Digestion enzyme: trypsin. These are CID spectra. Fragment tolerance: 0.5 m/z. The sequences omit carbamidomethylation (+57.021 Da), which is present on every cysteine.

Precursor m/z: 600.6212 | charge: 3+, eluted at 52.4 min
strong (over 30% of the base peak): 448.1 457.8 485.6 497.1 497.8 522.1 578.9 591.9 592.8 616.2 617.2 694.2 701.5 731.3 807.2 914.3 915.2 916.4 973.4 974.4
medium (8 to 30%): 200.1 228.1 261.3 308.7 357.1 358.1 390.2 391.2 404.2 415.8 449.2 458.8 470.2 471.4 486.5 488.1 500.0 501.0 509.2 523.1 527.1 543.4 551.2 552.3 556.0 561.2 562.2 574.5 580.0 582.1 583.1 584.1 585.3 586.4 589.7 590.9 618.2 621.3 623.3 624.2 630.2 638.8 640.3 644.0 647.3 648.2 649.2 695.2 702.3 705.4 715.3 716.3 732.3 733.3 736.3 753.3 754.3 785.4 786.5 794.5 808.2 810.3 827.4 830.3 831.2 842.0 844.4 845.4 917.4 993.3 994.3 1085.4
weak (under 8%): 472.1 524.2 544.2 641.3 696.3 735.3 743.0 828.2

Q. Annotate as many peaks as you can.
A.
390.2	y3
616.2	y5
715.3	y6
830.3	y7
415.8	y7 2+
993.3	y8
497.1	y8 2+
735.3	y12 2+
694.2	b6
807.2	b7
404.2	b7 2+
485.6	b8 2+
1085.4	b9
543.4	b9 2+
592.8	b10 2+
827.4	b14 2+ or y14-H2O 2+
617.2	y5 iso1
695.2	b6 iso1
808.2	b7 iso1
994.3	y8 iso1

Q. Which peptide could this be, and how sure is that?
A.
1) KDSAEYIYDVPEGWK [high, 99%]